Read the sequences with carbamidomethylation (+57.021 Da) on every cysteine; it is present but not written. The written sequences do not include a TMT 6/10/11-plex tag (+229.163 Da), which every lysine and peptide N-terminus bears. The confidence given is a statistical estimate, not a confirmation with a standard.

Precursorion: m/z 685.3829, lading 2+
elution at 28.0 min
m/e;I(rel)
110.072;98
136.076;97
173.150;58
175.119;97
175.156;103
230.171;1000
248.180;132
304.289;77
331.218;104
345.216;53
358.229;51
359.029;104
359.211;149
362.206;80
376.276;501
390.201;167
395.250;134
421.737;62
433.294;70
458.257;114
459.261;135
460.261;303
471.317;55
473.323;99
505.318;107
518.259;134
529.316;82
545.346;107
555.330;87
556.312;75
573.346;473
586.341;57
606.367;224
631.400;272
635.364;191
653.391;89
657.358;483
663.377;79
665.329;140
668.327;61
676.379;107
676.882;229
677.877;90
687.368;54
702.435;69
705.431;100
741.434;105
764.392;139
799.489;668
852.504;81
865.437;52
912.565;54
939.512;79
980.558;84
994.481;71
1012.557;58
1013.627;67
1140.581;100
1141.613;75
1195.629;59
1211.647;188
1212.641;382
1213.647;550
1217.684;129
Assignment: CQFVTEK
Confidence: confident
Next best: none close
Precursor error: +2.6 ppm | From protein: Fructose-bisphosphate aldolase C (Aldoc, P09117)
Fragment matches: cleaved tag at 230.17; a1 at 362.21; y1 at 376.28; b1 at 390.20; y2 at 505.32; b2 at 518.26; y3 at 606.37; b3 at 665.33; p-H2O²⁺ at 676.38; y4 at 705.43; b4 at 764.39; y5 at 852.50; b5 at 865.44; y6 at 980.56; b6 at 994.48

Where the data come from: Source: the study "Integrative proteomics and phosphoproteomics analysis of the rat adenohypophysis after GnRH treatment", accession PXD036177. Sample: Rattus norvegicus. Sample conditions: material: adenohypophysis; multiplexed conditions: negative control and GnRH (gonadorelin) treated. The proteins were cleaved with trypsin. Recorded with HCD fragmentation (instrument: Q Exactive HF).